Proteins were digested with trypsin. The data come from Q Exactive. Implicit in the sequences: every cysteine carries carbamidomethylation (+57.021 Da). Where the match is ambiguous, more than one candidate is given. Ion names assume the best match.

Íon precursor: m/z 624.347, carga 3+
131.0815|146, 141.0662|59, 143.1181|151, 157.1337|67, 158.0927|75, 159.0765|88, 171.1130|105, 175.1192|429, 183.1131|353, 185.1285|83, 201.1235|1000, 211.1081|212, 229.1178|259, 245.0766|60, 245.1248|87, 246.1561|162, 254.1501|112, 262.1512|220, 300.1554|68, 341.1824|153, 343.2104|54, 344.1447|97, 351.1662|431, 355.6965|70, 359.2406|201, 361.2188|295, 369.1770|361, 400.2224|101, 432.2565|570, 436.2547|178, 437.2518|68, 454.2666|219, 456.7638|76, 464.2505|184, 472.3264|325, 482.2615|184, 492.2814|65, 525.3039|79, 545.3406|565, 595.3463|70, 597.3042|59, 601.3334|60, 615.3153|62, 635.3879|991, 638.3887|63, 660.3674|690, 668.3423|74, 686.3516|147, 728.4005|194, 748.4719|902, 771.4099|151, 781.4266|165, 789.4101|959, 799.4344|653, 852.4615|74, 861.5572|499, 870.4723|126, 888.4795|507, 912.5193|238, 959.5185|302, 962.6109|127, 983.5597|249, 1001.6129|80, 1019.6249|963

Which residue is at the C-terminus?
Arginine, R.

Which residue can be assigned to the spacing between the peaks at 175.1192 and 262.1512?
Delta = 87.0320; match: serine (S) (residue mass 87.0320).

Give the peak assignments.
y1 +R (175.1192), y2 +S (262.1512), y3 +V (361.2188), y4 +A (432.2565), y5 +L (545.3406), y6 +D (660.3674), y7 +E (789.4101), y8 +V (888.4795), y9 +A (959.5185), b7 (728.4005), b8 +A (799.4344), b9 +L (912.5193), b10 +A (983.5597), y1-NH3 (158.0927), y2-NH3 (245.1248), y3-H2O (343.2104), y8-H2O (870.4723), b8-H2O (781.4266), AVE internal (300.1554), PTAA internal (341.1824), VED internal (344.1447), PTAAL internal (454.2666), PTAALA internal (525.3039), PTFPTA internal (615.3153)

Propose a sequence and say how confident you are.
IPTFPTAALAVEDLAVSR - 0.99